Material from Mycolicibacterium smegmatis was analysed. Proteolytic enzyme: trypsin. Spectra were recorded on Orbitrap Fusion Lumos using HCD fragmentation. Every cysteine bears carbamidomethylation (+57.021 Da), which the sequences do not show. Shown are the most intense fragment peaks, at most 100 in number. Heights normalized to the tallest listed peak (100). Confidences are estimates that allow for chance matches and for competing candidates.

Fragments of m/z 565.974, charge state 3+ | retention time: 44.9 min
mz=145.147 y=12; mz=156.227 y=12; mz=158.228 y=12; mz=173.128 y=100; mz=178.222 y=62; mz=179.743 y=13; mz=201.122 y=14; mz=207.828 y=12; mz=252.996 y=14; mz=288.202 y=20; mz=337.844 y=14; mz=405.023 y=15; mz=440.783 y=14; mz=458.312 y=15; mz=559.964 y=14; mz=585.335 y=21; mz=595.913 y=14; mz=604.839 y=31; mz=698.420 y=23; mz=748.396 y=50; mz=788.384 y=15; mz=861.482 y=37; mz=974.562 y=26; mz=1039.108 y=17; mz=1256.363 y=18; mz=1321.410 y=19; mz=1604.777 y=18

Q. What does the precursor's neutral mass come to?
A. Using (m/z − 1.00728) × 3, the mass is 1694.900 Da.

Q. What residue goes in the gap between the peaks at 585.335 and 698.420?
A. The match is leucine or isoleucine (L/I): gap 113.085, residue mass 113.084.

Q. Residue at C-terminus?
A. R (arginine).

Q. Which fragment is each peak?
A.
a2 173.128
b2 201.122
y2 288.202
p-18(3+) 559.964
y5 585.335
y10(2+) 604.839
y6 698.420
y13(2+) 748.396
y7 861.482
y8 974.562

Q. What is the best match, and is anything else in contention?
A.
  SLTGEPHLYLPAELR, very strong

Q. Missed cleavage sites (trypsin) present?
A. No site was missed.

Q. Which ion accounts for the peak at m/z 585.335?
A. You are looking at y5 at m/z 585.335, which corresponds to the last 5 residues (PAELR), charge 1+.

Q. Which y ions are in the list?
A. y2, y5, y6, y7, y8, y10 and y13.